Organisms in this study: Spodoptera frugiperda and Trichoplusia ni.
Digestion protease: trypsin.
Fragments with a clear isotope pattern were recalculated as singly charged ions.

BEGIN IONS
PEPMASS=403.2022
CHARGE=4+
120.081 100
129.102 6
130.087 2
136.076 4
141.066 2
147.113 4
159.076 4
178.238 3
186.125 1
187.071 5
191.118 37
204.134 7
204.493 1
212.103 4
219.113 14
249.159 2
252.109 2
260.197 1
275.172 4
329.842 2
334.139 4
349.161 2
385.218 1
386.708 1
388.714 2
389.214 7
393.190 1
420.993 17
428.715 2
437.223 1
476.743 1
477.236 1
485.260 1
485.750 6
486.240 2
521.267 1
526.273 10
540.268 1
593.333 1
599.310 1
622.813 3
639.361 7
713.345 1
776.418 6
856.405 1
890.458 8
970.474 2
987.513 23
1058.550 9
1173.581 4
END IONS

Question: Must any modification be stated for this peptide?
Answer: No modification to report.

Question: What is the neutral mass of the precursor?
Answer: Take the m/z, subtract 1.00728, multiply what remains by 4, and you get 1608.780 Da.

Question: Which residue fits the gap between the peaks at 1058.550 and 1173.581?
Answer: Peak-to-peak difference 115.031; matches aspartate (D), residue mass 115.027.

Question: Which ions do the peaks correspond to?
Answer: y1 147.113, y2 204.134, y3 275.172, y4 389.214, y5 526.273, y6 639.361, y7 776.418, y7^2 388.714, y8 890.458, y9 987.513, y9^3 329.842, y10 1058.550, y11 1173.581, y12^2 622.813, b2 219.113, b4 437.223, y1-H2O 129.102, y1-NH3 130.087, y2-H2O 186.125, y9-NH3^2 485.750, y10-NH3^2 521.267, a2 191.118, internal AD-CO 159.076, internal AD 187.071, internal PN 212.103, internal NH 252.109, internal FAD 334.139, internal PNH 349.161, internal PNHLHN 713.345, F immonium 120.081

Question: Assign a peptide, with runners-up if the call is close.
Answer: FAFADAPNHLHNAGK (0.99)

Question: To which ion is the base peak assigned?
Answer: The ion at m/z 120.081 is F immonium, corresponding to the immonium ion of phenylalanine.